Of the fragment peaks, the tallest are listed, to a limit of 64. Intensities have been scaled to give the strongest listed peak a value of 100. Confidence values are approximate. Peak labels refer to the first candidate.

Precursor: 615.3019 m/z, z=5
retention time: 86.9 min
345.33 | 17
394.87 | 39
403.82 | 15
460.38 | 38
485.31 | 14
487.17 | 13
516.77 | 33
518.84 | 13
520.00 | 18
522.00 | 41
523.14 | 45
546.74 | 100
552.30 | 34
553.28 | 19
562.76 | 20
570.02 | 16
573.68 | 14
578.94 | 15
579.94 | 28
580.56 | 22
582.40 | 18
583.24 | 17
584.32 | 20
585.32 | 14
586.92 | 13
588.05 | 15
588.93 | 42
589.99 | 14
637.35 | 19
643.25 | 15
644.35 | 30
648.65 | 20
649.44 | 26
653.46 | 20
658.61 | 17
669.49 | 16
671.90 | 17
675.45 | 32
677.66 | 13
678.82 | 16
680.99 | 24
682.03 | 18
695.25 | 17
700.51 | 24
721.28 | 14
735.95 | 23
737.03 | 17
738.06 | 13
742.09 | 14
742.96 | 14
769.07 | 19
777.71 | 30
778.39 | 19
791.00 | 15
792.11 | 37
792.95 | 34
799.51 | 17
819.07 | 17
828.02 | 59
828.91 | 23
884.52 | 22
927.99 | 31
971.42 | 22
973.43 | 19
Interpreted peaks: y_5+ at 637.35, y_14++ at 799.51, y_15++ +G at 828.02, y_15+++ at 552.30, y_16++ +L at 884.52, y_17++ +S at 927.99, b_4+ at 523.14, b_7++ +PSV at 403.82, b_8++ +I at 460.38, b_9++ +I at 516.77, b_11++ +WS at 653.46
Top candidate: DRNHPSVIIWSLGNESGH(+57.02)GANHDALYR (10%); or DRNHPSVIIWSLGNESGHGANH(+57.02)DALYR (10%); or DRNHPSVIIWSLGNE(+57.02)SGHGANHDALYR (10%)
The site of the modification is ambiguous.
Neutral mass: 3071.473 Da

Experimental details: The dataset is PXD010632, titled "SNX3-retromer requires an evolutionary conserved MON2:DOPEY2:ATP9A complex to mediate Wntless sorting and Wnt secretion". Sample from Homo sapiens. Experimental condition: strain: RPE-1; material: cell lysate; extract: GFP nanotrap immunoprecipitation; silac channels: GFP (light), GFP-SNX3 (medium), GFP-SNX12 (heavy). The digestion used trypsin. Acquired on LTQ Orbitrap Velos with CID. Fragments were measured at unit resolution, so match them within 0.5 m/z.